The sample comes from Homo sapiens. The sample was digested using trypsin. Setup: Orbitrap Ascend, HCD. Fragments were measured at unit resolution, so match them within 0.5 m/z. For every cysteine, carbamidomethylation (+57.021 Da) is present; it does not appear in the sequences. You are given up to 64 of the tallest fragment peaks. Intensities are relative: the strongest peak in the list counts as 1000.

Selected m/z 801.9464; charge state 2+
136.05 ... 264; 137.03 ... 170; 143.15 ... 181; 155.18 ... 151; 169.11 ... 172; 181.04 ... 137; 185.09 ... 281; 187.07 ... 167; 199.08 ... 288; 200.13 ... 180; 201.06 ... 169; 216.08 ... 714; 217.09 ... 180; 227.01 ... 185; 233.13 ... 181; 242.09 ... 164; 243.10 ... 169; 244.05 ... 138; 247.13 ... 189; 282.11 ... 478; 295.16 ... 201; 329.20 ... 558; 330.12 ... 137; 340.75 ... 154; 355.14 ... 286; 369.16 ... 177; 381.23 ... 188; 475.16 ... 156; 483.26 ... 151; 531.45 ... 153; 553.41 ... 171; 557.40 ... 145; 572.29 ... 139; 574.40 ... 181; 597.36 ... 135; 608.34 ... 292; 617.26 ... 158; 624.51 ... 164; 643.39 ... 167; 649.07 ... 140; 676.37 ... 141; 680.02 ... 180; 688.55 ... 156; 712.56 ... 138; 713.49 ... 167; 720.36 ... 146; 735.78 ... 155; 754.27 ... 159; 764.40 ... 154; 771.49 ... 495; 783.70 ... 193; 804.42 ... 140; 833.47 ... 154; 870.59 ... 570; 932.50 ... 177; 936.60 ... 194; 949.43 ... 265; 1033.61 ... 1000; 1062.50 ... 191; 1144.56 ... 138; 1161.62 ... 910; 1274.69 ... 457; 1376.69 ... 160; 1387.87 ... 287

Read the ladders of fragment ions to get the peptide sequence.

In neutral form, the 2+ precursor at m/z 801.9464 has a mass of 1601.878 Da.

Start at 19.018 (water plus a proton) and follow the y series from the C-terminus:
y 185.09: +166.07 = an unassigned stretch
y 282.11: +97.02 = P
y 381.23: +99.12 = V
y 608.34: +227.11 = maybe A + R, or K/Q + V, or L/I + N; order not shown
y 771.49: +163.15 = Y
y 870.59: +99.10 = V
y 1033.61: +163.02 = Y
y 1161.62: +128.01 = K/Q
y 1274.69: +113.07 = L/I
y 1387.87: +113.18 = L/I
Mass difference, last y ion to MH+: 215.02 = maybe K/Q + S, or N + T; order not shown

b-ion ladder, read starting at the N-terminus, from a single proton (1.007):
b2 216.08: +215.07 = maybe K/Q + S, or N + T; order not shown
b3 329.20: +113.12 = L/I

Combined: [215.07]LL(K/Q)YVY[227.11]VP[166.07]. These steps give only the mass of each gap. L = Leu or Ile.

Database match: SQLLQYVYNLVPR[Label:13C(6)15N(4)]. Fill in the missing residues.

Gap 215.07 -> SQ (215.091)
Gap 227.11 -> NL (227.127)
Gap 166.07 -> R[Label:13C(6)15N(4)] (166.109)
Calculated mass 1601.880 Da; observed 1601.878 Da.

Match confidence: confident, 99%
Fragment assignments:
1033.61 y8
1161.62 y9
216.08 b2
870.59 y7
329.20 b3
771.49 y6
282.11 y2
1274.69 y10
608.34 y5
199.08 b2-NH3
1387.87 y11
185.09 y1
136.05 immonium Y
381.23 y3
804.42 a7
1144.56 y9-NH3